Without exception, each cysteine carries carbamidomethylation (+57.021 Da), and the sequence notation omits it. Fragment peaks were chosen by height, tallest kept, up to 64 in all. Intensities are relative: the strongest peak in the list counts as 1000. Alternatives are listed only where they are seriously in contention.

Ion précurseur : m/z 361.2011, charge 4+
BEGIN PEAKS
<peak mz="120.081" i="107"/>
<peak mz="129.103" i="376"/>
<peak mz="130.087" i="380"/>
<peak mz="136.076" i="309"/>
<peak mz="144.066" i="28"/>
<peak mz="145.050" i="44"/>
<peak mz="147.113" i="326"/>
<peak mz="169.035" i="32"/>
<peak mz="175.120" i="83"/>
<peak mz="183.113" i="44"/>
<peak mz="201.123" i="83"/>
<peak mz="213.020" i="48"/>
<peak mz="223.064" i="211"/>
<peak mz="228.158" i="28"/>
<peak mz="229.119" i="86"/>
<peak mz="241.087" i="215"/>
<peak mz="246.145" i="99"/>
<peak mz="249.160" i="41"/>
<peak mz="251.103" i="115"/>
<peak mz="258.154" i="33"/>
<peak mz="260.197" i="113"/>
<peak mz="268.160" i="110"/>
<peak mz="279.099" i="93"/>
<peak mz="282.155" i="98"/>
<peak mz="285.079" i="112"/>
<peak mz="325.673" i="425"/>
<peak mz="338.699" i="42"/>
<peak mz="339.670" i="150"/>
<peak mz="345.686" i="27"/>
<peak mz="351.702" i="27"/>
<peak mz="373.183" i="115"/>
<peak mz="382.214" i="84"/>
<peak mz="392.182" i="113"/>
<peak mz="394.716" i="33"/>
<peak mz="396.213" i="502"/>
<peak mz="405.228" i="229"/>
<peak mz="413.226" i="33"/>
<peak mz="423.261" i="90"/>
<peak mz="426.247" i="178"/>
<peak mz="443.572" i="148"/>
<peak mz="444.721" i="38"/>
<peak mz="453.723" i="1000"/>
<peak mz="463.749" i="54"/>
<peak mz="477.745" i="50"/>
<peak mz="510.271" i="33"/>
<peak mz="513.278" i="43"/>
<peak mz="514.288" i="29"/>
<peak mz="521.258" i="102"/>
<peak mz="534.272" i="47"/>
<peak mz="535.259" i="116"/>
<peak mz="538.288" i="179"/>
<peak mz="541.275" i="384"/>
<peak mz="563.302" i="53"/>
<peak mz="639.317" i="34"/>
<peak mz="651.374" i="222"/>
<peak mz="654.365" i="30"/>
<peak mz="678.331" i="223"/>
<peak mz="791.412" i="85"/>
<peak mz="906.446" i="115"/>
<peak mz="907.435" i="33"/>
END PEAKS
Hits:
* LDTRPAHLDYLK - very strong
Modifications: none | Elemental formula: C65H104N18O19 | Cleavages seen: 8 of 11 | Taxon: Brucella abortus | Order not fixed by the main ion series: T3-A6
Fragment matches: 396.213 is b7²⁺; 130.087 is y1-NH3; 129.103 is y1-H2O; 147.113 is y1; 136.076 is imm(Y); 405.228 is y10³⁺; 651.374 is y5; 538.288 is y4; 426.247 is int TRPA; 443.572 is y11³⁺; 373.183 is int DTR; 392.182 is int LDY; 260.197 is y2; 521.258 is y4-NH3; 423.261 is y3; 229.119 is b2; 791.412 is b7; 201.123 is a2; 534.272 is int PAHLD; 510.271 is b9²⁺; 394.716 is y6²⁺; 654.365 is b6

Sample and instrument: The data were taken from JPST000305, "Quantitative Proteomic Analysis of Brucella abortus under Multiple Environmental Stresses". Derived from Brucella abortus. Recorded for this sample: strain: 104-M; material: cells. Protease for the digest: trypsin. The measurements were made on Q Exactive.